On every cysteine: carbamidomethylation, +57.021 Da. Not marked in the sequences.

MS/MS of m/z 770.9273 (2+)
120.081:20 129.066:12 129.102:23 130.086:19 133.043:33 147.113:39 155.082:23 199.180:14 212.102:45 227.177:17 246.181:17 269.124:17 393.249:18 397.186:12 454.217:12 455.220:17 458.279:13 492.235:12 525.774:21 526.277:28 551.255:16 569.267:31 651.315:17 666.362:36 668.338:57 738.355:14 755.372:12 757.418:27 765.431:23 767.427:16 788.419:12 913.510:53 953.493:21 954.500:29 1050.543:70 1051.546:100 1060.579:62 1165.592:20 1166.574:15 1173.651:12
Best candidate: VGPNLFGVVDRPIAS
Assignment confidence: 85%
Modified residues: none | Formula: C70H113N19O20 | Calculated mass: 1539.8409 Da | Precursor error: -0.6 ppm | Matched intensity: 26% | Residues whose order the peaks leave open: V1-N4, G7-V8, V9-S15
Labelled peaks:
  1060.58 y10
  668.34 b7-NH3
  913.51 y9
  757.42 y7
  129.10 a2
  120.08 immonium F
  269.12 int(GPN)
  1173.65 y11

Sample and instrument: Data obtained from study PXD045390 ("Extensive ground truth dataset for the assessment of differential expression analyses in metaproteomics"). The protein sample was treated with trypsin for digestion. Spectra from Orbitrap Exploris 480, fragmentation method HCD.